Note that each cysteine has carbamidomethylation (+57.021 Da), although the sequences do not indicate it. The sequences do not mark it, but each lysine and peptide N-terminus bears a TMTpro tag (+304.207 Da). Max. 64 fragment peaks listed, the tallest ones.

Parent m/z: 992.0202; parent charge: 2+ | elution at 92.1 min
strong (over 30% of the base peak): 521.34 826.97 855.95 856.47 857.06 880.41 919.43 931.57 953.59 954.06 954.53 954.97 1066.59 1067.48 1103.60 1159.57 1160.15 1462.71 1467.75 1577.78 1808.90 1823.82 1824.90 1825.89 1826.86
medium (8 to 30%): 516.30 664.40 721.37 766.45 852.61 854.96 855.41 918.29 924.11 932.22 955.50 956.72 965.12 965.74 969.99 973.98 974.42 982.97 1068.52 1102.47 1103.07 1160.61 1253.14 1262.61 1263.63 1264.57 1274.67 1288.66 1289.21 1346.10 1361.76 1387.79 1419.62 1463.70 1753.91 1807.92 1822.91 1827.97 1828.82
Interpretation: TDTSGNPTFLELLDR
Assignment confidence: 99%
Modifications: only the fixed ones; Molecular formula: C80[13C]7H140N20[15N]2O30; Monoisotopic mass: 1982.0281 Da; Precursor error: -1.1 ppm; Bond coverage: 8 of 14; Protein match: Siderophore biosynthesis non-ribosomal peptide synthetase modules, Bacillibactin synthetase component F (KY5_7451, A0A291QL86); Protein's organism: Streptomyces formicae; Observed mass: 1982.026 Da; Order taken from the database: P7-E11, L12-D14
Fragment annotation: 516.30 = y4, 1103.60 = y9, 1274.67 = y11, 1361.76 = y12, 1462.71 = y13, 1577.78 = y14, 521.34 = b2, 766.45 = b5, 880.41 = b6, 1467.75 = b11, 1808.90 = b14, 982.97 = p-18^2, 1463.70 = y13 M+1

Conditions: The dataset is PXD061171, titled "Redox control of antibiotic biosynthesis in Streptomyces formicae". The analysed material came from Streptomyces formicae. Recorded for this sample: material: whole-cell biomass; medium: SFM agar; time: 5 days growth. Protease: trypsin. Precursors were fragmented using CID; instrument: Orbitrap Eclipse. Fragment masses are of low resolution, good to about 0.5 m/z.